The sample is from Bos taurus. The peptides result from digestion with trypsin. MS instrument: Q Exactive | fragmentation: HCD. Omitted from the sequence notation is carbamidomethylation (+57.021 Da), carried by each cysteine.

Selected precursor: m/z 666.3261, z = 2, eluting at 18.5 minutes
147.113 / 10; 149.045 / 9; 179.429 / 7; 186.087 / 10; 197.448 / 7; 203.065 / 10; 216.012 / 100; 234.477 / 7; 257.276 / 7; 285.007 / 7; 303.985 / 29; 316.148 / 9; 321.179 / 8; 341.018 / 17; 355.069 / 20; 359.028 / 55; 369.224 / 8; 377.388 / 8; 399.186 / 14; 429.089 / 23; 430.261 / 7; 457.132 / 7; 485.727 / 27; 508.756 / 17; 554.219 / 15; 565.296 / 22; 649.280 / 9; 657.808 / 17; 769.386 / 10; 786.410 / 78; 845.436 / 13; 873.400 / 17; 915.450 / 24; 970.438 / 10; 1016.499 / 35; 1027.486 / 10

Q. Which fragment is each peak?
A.
m/z 147.113: y1 +K
m/z 786.410: y6
m/z 915.450: y7 +E
m/z 1016.499: y8 +T
m/z 508.756: y8²⁺
m/z 565.296: y9²⁺ +I
m/z 203.065: b2 +SD
m/z 316.148: b3 +I
m/z 769.386: y6-NH3
m/z 399.186: b4-H2O
m/z 657.808: prec-NH3²⁺

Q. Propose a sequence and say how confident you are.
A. SDITEPEREQK (near certain, 99%)

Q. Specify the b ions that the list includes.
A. b2 and b3.